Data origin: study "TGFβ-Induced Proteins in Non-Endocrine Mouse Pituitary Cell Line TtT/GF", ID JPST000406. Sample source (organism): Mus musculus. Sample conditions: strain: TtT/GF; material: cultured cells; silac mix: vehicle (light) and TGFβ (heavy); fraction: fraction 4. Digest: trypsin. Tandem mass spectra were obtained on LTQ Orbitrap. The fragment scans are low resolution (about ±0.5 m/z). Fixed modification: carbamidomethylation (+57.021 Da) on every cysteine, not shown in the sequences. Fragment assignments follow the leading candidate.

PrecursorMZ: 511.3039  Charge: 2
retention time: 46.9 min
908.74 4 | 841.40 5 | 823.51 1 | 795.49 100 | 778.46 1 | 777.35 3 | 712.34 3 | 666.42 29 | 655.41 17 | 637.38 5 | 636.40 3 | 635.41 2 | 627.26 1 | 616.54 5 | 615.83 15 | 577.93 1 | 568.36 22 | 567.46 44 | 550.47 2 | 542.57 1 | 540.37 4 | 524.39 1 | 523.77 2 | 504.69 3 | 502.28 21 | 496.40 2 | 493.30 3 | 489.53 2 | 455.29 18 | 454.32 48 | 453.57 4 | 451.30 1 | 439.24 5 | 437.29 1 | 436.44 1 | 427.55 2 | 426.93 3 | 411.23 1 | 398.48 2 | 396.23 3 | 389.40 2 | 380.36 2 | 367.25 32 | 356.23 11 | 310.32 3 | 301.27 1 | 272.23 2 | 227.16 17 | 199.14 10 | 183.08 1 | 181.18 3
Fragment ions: 181.18 y(1); 199.14 a(2); 227.16 b(2); 310.32 y(2); 356.23 b(3); 367.25 y(3); 454.32 y(4); 502.28 precursor-H2O^2; 540.37 a(5); 567.46 y(5); 637.38 b(6)-H2O; 655.41 b(6); 666.42 y(6); 712.34 b(7); 777.35 y(7)-H2O; 795.49 y(7); 841.40 b(8)
Proposed peptide: LLEVLSGER(+6.02)
Conf.: 50%
Runners-up: LLEVISGER(+6.02) 50%
The sequence fits with Ile and with Leu.
Measured neutral mass: 1020.593 Da